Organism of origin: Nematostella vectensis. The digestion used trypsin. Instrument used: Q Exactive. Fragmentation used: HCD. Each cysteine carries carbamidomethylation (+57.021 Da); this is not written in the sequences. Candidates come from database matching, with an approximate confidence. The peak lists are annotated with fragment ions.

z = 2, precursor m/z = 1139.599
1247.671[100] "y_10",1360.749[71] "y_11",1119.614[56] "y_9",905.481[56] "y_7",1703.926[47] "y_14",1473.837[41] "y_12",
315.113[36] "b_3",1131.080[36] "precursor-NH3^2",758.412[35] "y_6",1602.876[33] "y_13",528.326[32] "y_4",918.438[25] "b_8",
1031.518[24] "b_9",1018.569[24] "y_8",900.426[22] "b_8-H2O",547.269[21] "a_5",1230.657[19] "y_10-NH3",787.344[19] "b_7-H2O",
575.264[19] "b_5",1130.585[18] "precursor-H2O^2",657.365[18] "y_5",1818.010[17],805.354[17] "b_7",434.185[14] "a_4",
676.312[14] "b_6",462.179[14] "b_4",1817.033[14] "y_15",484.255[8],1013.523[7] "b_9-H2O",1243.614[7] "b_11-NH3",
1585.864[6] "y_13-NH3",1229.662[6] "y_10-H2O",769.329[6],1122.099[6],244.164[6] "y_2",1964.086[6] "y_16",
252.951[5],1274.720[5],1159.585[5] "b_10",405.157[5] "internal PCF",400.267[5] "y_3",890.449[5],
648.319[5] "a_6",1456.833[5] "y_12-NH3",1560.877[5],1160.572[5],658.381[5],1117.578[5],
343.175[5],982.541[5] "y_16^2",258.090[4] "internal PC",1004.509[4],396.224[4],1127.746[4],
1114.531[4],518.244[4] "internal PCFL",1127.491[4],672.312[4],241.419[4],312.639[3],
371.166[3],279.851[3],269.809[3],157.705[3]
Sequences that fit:
1) GPCFLTELIQTIFTEQRPK | secure
Mods: only the fixed ones
Chemical formula: C103H164N26O30S
Bonds covered: 15 of 18
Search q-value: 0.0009
Protein match: Vitellogenin (NEMVEDRAFT_v1g205229, A7S177)
Residues: 421-439
Order not fixed by the main ion series: G1-C3, P18-K19